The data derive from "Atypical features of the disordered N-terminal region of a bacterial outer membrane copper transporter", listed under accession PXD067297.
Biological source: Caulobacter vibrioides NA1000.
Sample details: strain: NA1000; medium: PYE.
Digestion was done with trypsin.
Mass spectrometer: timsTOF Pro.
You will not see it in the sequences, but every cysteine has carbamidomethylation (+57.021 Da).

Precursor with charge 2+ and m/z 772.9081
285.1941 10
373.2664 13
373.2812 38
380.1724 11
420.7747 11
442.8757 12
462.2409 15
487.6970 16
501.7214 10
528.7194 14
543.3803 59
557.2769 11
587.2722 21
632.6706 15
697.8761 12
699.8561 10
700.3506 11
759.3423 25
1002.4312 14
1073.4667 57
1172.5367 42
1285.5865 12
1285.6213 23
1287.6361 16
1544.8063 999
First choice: LRVDCDQDAVLLK
Match probability: 99%
Molecular formula: C65H113N19O22S; Precursor error: -0.8 ppm; Share of listed intensity explained: 84%; Source protein: Phosphoribosyl-AMP cyclohydrolase (hisI, B8GZS0); Taxon: Caulobacter vibrioides; Observed mass: 1543.802 Da; Cleavage: one end was not made by the enzyme; Order not fixed by the main ion series: L1-D6, Q7-D8
Assignments: precursor (1544.8063) | b9 (1073.4667) | b10 (1172.5367) | y3 (373.2812) | b6 (759.3423) | b11 (1285.6213) | b9-NH3^2 (528.7194) | b8 (1002.4312) | b6^2 (380.1724) | b8^2 (501.7214) | b12^2 (699.8561)